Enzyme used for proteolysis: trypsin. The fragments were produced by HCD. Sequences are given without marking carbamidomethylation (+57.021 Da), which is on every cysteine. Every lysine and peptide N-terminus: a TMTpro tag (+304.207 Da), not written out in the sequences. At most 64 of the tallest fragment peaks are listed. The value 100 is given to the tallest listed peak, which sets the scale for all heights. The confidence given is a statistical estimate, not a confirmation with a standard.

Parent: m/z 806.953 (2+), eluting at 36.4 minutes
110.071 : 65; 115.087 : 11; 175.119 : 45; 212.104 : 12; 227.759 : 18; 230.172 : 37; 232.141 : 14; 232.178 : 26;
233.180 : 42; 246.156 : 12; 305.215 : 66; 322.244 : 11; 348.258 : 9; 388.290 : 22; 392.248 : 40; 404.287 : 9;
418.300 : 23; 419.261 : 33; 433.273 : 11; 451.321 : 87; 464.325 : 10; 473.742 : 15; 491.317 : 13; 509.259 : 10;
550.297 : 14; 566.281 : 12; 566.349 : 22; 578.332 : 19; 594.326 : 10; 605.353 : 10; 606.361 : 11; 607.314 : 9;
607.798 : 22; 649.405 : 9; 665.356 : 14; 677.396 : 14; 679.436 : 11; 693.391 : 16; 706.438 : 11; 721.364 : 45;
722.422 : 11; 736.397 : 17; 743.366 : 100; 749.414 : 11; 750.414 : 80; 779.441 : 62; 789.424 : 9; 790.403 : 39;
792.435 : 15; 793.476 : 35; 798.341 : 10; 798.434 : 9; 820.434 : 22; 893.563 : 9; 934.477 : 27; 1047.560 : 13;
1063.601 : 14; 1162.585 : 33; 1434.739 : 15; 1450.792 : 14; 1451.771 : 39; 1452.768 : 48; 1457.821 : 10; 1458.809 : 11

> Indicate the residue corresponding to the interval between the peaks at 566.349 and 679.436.
Subtraction gives 113.087, which matches the residue mass of leucine or isoleucine (L/I) (113.084).

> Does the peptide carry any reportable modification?
Nope.

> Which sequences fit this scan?
NMGNVNLDK
Match probability: 0.99

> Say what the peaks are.
| m/z | ion |
|---|---|
| 305.215 | tag ion |
| 419.261 | b1 |
| 451.321 | y1 |
| 550.297 | b2 |
| 566.349 | y2 |
| 607.314 | b3 |
| 679.436 | y3 |
| 721.364 | b4 |
| 792.435 | a5 |
| 793.476 | y4 |
| 798.434 | prec-NH3²⁺ |
| 820.434 | b5 |
| 934.477 | b6 |
| 1047.560 | b7 |
| 1063.601 | y7 |
| 1162.585 | b8 |

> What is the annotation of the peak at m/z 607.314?
The signal at m/z 607.314 corresponds to b3, namely the first 3 residues (NMG), charge 1+.

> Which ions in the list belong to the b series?
b1, b2, b3, b4, b5, b6, b7 and b8.

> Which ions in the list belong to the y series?
y1, y2, y3, y4 and y7.